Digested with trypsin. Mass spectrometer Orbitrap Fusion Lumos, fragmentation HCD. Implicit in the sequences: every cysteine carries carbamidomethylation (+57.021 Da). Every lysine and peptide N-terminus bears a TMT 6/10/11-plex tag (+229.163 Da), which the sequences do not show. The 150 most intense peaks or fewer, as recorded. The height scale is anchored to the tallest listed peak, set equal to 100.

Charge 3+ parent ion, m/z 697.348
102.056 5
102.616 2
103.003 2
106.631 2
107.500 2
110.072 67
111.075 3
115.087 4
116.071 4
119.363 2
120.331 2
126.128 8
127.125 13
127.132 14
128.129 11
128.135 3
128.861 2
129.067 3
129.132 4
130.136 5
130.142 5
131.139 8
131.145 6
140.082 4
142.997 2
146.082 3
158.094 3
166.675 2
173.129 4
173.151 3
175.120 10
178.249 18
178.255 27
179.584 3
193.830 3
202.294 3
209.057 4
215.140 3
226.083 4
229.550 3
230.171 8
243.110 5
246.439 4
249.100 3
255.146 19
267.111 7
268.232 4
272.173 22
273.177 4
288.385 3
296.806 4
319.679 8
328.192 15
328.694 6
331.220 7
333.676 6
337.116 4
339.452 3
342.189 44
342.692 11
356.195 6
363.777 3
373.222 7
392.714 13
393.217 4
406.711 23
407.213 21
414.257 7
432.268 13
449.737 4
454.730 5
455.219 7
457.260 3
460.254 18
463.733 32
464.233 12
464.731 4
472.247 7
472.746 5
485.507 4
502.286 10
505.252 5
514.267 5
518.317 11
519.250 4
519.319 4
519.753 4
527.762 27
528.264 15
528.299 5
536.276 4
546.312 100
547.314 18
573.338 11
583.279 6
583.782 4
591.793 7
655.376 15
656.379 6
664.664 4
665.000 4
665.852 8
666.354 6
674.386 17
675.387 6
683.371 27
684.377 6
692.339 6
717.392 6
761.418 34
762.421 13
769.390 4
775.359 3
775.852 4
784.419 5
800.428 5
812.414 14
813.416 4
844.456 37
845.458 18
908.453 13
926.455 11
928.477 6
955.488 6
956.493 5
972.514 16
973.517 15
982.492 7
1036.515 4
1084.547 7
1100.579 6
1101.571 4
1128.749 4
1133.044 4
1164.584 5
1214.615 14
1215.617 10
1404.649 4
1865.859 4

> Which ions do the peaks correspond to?
175.120  y1+ +R
272.173  y2+ +P
373.222  y3+ +T
460.254  y4+ +S
573.338  y5+ +L
674.386  y6+ +T
761.418  y7+ +S
908.453  y8+ +M[+15.9949]
454.730  y8++
1036.515  y9+ +Q
1164.584  y10+ +Q
331.220  b1+ +T
432.268  b2+ +T
546.312  b3+ +N
683.371  b4+ +H
342.189  b4++
812.414  b5+ +E
406.711  b5++
926.455  b6+ +N
463.733  b6++
527.762  b7++ +Q
591.793  b8++ +Q
158.094  y1-NH3+
255.146  y2-NH3+
356.195  y3-NH3+
844.456  y8-CH4SO+
972.514  y9-CH4SO+
1100.579  y10-CH4SO+
1214.615  y11-CH4SO+
414.257  b2-H2O+
528.299  b3-H2O+
333.676  b4-NH3++
455.219  b6-NH3++
519.250  b7-NH3++
583.279  b8-NH3++
518.317  a3+
655.376  a4+
784.419  a5+
215.140  int(TL)
243.110  int(NQ)
249.100  int(HE-H2O)
267.111  int(HE)
102.056  E immonium
110.072  H immonium
230.171  whole tag
126.128  tag reporter
127.125  tag reporter
127.132  tag reporter
128.129  tag reporter
128.135  tag reporter
129.132  tag reporter
130.136  tag reporter
130.142  tag reporter
131.139  tag reporter
131.145  tag reporter
111.075  H immonium isotope
273.177  y2+ isotope
342.692  b4++ isotope
407.213  b5++ isotope
464.233  b6++ isotope
464.731  b6++ 2nd isotope
519.319  a3+ isotope
519.753  b7-NH3++ isotope
528.264  b7++ isotope
547.314  b3+ isotope
583.782  b8-NH3++ isotope
656.379  a4+ isotope
675.387  y6+ isotope
684.377  b4+ isotope
762.421  y7+ isotope
813.416  b5+ isotope
845.458  y8-CH4SO+ isotope
973.517  y9-CH4SO+ isotope
1215.617  y11-CH4SO+ isotope

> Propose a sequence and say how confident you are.
TTNHENQQM[+15.9949]STLSTPR
ID confidence: 0.99